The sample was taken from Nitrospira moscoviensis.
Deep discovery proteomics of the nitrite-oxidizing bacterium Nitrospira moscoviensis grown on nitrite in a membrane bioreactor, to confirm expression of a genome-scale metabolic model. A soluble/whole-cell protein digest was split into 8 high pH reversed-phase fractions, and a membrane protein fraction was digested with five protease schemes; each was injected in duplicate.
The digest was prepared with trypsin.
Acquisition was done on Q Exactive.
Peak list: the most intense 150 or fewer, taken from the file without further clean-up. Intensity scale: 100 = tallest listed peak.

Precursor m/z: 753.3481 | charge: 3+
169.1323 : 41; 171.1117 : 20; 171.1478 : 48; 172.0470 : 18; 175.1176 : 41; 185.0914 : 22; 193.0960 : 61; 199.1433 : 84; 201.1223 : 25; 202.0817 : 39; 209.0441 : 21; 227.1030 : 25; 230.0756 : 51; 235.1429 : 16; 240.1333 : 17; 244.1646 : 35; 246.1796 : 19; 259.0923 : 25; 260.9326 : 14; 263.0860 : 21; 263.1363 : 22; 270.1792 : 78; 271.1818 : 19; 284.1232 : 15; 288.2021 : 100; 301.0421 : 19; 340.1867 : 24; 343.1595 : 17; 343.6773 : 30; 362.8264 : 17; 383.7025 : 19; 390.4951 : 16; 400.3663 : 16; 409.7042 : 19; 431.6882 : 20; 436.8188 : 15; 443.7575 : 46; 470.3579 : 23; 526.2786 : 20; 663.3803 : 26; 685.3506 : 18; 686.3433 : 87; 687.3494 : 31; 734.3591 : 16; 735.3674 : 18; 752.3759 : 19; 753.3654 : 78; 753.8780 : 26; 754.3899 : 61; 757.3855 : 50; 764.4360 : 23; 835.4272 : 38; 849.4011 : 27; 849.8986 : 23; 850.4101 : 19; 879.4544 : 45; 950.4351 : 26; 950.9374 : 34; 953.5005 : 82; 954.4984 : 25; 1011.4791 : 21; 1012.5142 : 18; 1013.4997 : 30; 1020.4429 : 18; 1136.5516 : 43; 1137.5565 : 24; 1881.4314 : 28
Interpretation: GYPSIGC(+57.02)THC(+57.02)TAPVAPGEDLR (90%)
Modifications: carbamidomethylation on C7 and carbamidomethylation on C10 | Precursor error: -1.4 ppm | Explained intensity: 24% | Cleavages seen: 5 of 20 | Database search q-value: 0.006 | Species: Nitrospira moscoviensis | Measured neutral mass: 2257.022 Da | Residues whose order the peaks leave open: G1-A12, P13-V14, P16-D19
Fragment assignments: y2+ 288.2021 | y6+ 686.3433 | y9+ 953.5005 | a2+ 193.0960 | y7+ 757.3855 | y1+ 175.1176 | y6+ iso1 687.3494 | y6++ 343.6773 | y9+ iso1 954.4984 | internal PGE 284.1232